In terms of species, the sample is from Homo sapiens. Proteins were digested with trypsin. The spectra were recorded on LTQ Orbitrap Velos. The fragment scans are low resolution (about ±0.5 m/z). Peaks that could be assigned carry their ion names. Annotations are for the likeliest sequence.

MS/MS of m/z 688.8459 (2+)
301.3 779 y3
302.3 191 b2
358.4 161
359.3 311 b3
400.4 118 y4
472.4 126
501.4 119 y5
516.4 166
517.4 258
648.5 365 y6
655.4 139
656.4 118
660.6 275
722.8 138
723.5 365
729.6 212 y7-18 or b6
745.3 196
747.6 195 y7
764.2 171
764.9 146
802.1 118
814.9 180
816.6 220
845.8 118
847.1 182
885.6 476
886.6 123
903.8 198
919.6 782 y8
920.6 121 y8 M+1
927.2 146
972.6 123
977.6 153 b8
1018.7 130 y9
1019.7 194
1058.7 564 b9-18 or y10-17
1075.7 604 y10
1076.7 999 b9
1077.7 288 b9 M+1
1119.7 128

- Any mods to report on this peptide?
  Yes, list carbamidomethylation on D5.

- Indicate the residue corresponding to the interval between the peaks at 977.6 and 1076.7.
  Peak-to-peak difference 99.1; matches valine (V), residue mass 99.1.

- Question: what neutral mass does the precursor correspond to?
  1375.677 Da [(m/z − 1.00728) × 2].

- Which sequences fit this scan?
  DWGVD(+57.02)VFTVPGK
Certainty: 90%

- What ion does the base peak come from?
  m/z 1076.7 = b9; the first 9 residues (DWGVDVFTV), charge 1+.

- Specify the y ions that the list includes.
  y3, y4, y5, y6, y7, y8, y9 and y10.

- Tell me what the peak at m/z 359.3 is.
  You are looking at b3 at m/z 359.3, which corresponds to the first 3 residues (DWG), charge 1+.